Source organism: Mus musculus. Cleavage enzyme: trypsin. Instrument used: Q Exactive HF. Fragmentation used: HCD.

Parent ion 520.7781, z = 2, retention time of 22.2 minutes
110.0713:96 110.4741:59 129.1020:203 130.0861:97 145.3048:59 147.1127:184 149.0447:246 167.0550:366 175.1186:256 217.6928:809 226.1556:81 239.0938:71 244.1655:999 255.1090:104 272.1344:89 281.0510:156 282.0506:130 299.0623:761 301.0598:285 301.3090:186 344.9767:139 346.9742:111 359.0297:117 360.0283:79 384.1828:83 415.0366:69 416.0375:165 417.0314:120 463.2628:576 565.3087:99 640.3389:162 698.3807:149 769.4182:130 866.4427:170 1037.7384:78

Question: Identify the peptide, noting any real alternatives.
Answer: DRAPTVPER
ID confidence: high, 99%

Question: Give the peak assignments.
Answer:
* 175.1186 = y(1)
* 255.1090 = b(2)-NH3
* 272.1344 = b(2)
* 384.1828 = y(3)-NH3
* 463.2628 = y(8)++
* 640.3389 = b(6)
* 698.3807 = y(6)
* 769.4182 = y(7)

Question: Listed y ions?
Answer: y1, y6, y7 and y8.

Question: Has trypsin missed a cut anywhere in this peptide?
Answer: 1 (after R2).

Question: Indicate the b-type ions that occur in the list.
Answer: b2 and b6.

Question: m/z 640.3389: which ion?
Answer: The signal at m/z 640.3389 corresponds to b(6), namely the first 6 residues (DRAPTV), charge 1+.